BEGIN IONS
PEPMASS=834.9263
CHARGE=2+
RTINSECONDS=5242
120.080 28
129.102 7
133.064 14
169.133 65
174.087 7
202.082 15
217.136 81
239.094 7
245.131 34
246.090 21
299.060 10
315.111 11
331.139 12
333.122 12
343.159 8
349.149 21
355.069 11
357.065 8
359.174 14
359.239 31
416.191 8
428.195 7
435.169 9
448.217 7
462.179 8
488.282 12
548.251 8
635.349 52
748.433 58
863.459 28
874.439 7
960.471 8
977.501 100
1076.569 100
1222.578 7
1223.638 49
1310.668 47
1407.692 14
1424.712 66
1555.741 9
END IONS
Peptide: IMNSFVNDIFERIA (very high, 99%)
Cleavages seen: 11 of 13; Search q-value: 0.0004; Order not shown by the fragments: R12-A14
Interpreted peaks:
imm. F	120.080
NS-CO internal	174.087
NS internal	202.082
a(2)	217.136
b(2)	245.131
MN internal	246.090
MNS-H2O internal	315.111
NSF-H2O internal	331.139
MNS internal	333.122
NDI internal	343.159
NSF internal	349.149
b(3)	359.174
y(3)	359.239
b(4)-H2O	428.195
NSFV internal	448.217
y(4)	488.282
y(5)	635.349
y(6)	748.433
y(7)	863.459
y(8)-NH3	960.471
y(8)	977.501
y(9)	1076.569
y(10)	1223.638
y(11)	1310.668
y(12)-NH3	1407.692
y(12)	1424.712
y(13)	1555.741

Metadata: Sample organism: Homo sapiens. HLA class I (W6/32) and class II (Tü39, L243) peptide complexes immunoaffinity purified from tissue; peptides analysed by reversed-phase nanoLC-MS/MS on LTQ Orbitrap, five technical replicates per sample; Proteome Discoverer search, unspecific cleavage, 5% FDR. Digestion enzyme: none used. Instrument and fragmentation method: LTQ Orbitrap, HCD.